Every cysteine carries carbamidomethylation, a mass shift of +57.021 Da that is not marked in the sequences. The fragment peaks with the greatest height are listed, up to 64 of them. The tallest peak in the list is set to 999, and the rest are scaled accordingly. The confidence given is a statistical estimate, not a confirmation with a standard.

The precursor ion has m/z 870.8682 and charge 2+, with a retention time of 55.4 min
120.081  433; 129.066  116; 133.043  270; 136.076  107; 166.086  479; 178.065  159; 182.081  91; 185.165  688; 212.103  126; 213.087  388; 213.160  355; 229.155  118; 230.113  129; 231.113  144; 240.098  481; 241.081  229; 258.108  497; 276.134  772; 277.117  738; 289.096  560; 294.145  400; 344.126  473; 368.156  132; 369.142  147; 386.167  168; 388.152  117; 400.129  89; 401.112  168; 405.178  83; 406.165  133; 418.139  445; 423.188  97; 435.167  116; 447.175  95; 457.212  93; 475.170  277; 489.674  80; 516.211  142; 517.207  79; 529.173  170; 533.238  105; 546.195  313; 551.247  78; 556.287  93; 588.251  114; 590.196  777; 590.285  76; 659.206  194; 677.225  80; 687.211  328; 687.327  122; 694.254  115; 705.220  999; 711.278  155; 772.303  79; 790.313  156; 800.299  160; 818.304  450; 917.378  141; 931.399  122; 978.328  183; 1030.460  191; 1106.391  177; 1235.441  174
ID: LVPDMMDDICQEQF (near certain, 99%)
Modified residues: only the fixed ones | Chemical formula: C73H113N17O26S3 | Theoretical neutral mass: 1739.7205 Da | Precursor mass error: +0.8 ppm | Explained intensity: 58% | Bonds covered: 9 of 13 | Stretches of unproven order: L1-V2, P3-M5
Matched peaks: y1 (166.09), y2 (294.15), y3 (423.19), y4 (551.25), y5 (711.28), b2 (213.16), b5 (556.29), b6 (687.33), b8 (917.38), b9 (1030.46), y2-H2O (276.13), y2-NH3 (277.12), y3-H2O (405.18), y3-NH3 (406.17), y4-H2O (533.24), y5-NH3 (694.25), a2 (185.17), PDM internal (344.13), QEQ-H2O internal (368.16), QEQ internal (386.17), CQE-H2O internal (400.13), CQE internal (418.14), PDMM internal (475.17), DICQ internal (517.21), CQEQ internal (546.20), PDMMD internal (590.20), PDMMDD internal (705.22), immonium F (120.08), immonium C(cam) (133.04)

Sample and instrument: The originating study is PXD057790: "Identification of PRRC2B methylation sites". Species sampled: Homo sapiens. Recorded for this sample: strain: HEK 293T; extract: chymotrypsin digest. The proteins had been digested by chymotrypsin. Instrument: Q Exactive (fragmentation by HCD).